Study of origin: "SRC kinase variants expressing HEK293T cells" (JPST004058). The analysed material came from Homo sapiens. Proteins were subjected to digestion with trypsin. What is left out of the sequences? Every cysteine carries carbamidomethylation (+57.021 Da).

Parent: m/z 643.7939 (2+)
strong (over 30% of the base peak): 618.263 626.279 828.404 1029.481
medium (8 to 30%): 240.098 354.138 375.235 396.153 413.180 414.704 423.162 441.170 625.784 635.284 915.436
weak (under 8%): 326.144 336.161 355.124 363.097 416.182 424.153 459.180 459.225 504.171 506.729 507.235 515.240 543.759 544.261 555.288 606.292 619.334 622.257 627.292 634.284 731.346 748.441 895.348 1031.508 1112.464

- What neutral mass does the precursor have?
  1285.573 Da, from (m/z − 1.00728) × 2.

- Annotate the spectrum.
  m/z 828.404: y6
m/z 1029.481: y8
m/z 618.263: y4
m/z 414.704: y6++
m/z 915.436: y7
m/z 635.284: parent-NH3++
m/z 354.138: b3-H2O
m/z 375.235: y3
m/z 441.170: b4-H2O
m/z 240.098: b2-H2O
m/z 731.346: y5
m/z 355.124: b3-NH3
m/z 515.240: y8++
m/z 459.180: b4
m/z 507.235: y8-NH3++ iso1
m/z 506.729: y8-NH3++
m/z 1112.464: b9

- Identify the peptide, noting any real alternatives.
  1. EQNSPIY(ph)ISR [almost certain]

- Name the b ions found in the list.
  b4 and b9.

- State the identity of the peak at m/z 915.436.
  m/z 915.436: y7, the last 7 residues (SPIYISR), charge 1+.